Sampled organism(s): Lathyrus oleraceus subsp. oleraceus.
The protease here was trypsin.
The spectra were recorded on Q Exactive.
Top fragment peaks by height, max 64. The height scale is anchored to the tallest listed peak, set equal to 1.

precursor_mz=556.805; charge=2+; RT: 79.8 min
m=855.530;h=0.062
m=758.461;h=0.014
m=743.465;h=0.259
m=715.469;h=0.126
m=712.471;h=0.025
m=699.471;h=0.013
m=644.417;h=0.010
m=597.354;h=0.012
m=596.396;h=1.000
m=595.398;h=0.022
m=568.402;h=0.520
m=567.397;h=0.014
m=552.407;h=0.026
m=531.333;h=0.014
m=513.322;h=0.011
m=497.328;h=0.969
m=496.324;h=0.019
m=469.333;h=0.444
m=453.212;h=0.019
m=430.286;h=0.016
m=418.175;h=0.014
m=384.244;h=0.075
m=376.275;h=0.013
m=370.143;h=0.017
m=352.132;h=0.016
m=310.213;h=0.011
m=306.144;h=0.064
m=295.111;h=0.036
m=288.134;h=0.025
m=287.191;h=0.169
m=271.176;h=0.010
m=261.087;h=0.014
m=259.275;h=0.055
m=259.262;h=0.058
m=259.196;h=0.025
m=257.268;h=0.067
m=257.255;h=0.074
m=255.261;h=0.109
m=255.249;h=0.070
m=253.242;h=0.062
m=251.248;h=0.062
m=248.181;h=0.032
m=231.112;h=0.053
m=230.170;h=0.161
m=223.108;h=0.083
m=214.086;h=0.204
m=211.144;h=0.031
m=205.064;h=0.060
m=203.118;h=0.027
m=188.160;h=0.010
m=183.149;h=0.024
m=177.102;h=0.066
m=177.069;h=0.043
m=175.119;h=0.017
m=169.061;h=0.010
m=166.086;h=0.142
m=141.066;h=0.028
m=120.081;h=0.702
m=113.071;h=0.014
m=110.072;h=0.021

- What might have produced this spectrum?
  [TMT6plex]-GPLVFM[Oxidation]GF
Certainty: almost certain
Close rivals: none close

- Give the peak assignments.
  596.396  b4
497.328  b3
120.081  Imm-F
568.402  a4
469.333  a3
743.465  b5
287.191  b1
230.170  cleaved tag
166.086  y1
715.469  a5
223.108  y2
384.244  b2
306.144  y3-CH4SO
205.064  int. M[Oxidation]G
177.069  int. M[Oxidation]G-CO
295.111  int. FM[Oxidation]
211.144  int. PL
259.196  a1
183.149  int. PL-CO
453.212  y4-CH4SO
370.143  y3
352.132  y3-H2O
310.213  int. PLV

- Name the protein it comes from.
  Cupin type-1 domain-containing protein (KIW84_024656, A0A9D5BCZ9, Pisum sativum), residues 352 to 359.

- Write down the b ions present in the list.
  b1, b2, b3, b4 and b5.

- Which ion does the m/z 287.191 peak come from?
  For m/z 287.191, the assignment is b1: the first residue (G), charge 1+.